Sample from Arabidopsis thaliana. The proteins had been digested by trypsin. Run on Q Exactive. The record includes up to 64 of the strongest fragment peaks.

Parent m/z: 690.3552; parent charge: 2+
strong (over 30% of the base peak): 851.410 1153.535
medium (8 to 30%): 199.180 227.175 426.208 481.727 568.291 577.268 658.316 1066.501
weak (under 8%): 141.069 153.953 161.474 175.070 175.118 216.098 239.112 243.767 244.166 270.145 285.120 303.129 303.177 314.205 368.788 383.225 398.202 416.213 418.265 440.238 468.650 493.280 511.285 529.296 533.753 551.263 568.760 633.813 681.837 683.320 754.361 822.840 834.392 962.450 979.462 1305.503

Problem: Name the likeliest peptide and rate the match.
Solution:
  ILSSQPADQHQR (0.99)

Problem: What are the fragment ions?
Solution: 175.07 -> int(SS), 175.12 -> y1, 199.18 -> a2, 216.10 -> int(SQ), 227.18 -> b2, 285.12 -> int(SSQ-H2O), 303.13 -> int(SSQ), 303.18 -> y2, 314.21 -> b3, 383.23 -> b4-H2O, 416.21 -> int(LSSQ), 426.21 -> y7++, 440.24 -> y3, 481.73 -> y8-NH3++, 511.29 -> b5-H2O, 529.30 -> b5, 533.75 -> y9++, 551.26 -> y4-NH3, 568.29 -> y4, 568.76 -> y10-NH3++, 577.27 -> y10++, 633.81 -> y11++, 681.84 -> p-NH3++, 683.32 -> y5, 754.36 -> y6, 834.39 -> y7-NH3, 851.41 -> y7, 962.45 -> y8-NH3, 979.46 -> y8, 1066.50 -> y9, 1153.54 -> y10

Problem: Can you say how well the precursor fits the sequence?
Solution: The theoretical m/z is 690.3549, which gives an error of +0.4 ppm.

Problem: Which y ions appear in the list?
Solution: y1, y2, y3, y4, y5, y6, y7, y8, y9, y10 and y11.

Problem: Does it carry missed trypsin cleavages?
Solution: Missed cleavages: none.

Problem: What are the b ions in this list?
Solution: b2, b3 and b5.